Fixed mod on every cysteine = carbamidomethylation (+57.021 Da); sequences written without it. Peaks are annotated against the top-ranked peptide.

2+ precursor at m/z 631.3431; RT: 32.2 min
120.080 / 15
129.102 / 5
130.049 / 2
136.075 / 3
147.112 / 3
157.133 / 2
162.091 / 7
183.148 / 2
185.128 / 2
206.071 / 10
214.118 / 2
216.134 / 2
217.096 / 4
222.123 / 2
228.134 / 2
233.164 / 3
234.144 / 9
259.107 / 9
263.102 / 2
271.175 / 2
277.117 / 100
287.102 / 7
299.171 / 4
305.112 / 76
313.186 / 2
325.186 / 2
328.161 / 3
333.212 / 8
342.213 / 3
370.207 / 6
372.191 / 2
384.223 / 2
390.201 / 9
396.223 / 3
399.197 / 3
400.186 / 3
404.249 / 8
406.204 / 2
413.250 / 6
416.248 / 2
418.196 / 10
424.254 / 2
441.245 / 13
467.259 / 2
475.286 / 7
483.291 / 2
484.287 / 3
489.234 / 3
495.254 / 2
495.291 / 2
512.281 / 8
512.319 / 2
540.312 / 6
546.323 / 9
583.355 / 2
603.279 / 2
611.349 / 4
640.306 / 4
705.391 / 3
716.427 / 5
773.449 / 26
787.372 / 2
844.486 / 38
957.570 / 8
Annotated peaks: 147.11 is y1, 234.14 is y2, 333.21 is y3, 404.25 is y4, 475.29 is y5, 546.32 is y6, 716.43 is y8, 773.45 is y9, 844.49 is y10, 957.57 is y11, 305.11 is b2, 418.20 is b3, 489.23 is b4, 603.28 is b6, 129.10 is y1-H2O, 216.13 is y2-H2O, 287.10 is b2-H2O, 400.19 is b3-H2O, 130.05 is a1, 277.12 is a2, 390.20 is a3, 157.13 is internal LA-CO, 185.13 is internal LA, 214.12 is internal AAA, 228.13 is internal GGI, 299.17 is internal LAGG, 313.19 is internal GIAA, 120.08 is imm(F)
Assignment: [+42.0106]-DFLAGGIAAAVSK
Estimated confidence: 80%

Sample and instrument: Species of origin: Mus musculus. Conditions of this sample: genotype: wild type; treatment: anti-MCCA antibody pull-down. Protease for the digest: trypsin. Fragmentation was carried out by HCD, with Q Exactive as the instrument.